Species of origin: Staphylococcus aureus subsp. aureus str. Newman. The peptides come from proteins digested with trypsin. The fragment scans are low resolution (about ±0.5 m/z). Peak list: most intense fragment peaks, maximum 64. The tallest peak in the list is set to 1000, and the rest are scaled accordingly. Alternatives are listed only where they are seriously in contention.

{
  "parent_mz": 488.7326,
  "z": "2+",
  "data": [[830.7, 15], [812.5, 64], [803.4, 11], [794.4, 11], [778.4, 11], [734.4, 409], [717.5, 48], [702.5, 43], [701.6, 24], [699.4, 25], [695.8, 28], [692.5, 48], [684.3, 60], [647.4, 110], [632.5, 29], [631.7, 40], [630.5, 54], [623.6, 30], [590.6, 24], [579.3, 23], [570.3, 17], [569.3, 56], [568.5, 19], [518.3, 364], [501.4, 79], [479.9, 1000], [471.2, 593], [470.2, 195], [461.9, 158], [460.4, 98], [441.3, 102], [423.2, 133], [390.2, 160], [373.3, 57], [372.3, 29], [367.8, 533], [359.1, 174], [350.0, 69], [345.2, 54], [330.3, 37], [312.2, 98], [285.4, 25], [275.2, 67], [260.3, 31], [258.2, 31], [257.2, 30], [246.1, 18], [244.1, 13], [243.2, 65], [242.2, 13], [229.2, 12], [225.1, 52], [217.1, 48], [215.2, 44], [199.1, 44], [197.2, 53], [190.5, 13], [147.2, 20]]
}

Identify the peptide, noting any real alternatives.
EISEQDQK 0.99

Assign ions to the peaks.
y(1) 147.2 | y(2) 275.2 | y(3) 390.2 | y(4) 518.3 | y(5) 647.4 | y(6) 734.4 | y(6)++ 367.8 | b(2) 243.2 | b(3) 330.3 | b(6) 702.5 | y(2)-H2O 257.2 | y(2)-NH3 258.2 | y(3)-NH3 373.3 | y(4)-NH3 501.4 | y(6)-NH3 717.5 | b(3)-H2O 312.2 | b(4)-H2O 441.3 | b(5)-H2O 569.3 | b(6)-H2O 684.3 | a(2) 215.2 | precursor-H2O++ 479.9

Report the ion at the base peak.
m/z 479.9: precursor-H2O++, the whole peptide after loss of water.

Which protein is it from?
ATP synthase subunit b (atpF, A6QIV1), residues 153 to 160.

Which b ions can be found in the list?
b2, b3 and b6.